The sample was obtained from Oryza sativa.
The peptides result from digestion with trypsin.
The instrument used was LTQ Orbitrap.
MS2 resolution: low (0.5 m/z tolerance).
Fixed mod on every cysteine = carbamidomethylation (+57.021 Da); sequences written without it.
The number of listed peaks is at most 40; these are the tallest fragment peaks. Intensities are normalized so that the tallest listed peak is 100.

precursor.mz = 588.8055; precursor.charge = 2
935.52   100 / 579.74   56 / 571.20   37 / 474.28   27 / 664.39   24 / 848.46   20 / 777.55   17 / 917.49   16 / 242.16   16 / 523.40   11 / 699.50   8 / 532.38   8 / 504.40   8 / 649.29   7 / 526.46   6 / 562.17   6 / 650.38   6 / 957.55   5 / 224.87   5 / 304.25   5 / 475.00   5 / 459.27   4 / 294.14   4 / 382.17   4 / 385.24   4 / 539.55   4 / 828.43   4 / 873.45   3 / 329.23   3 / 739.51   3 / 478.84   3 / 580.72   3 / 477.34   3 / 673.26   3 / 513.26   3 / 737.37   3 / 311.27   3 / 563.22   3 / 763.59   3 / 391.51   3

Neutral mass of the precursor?
First m/z − 1.00728, then × 2: 1175.596 Da.

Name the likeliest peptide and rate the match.
LQSALCSLER (99%)

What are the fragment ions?
304.25: y2, 504.40: y4, 664.39: y5, 777.55: y6, 848.46: y7, 935.52: y8, 532.38: y9^2+, 242.16: b2, 329.23: b3, 513.26: b5, 673.26: b6, 873.45: b8, 917.49: y8-H2O, 523.40: y9-H2O^2+, 311.27: b3-H2O, 579.74: prec-H2O^2+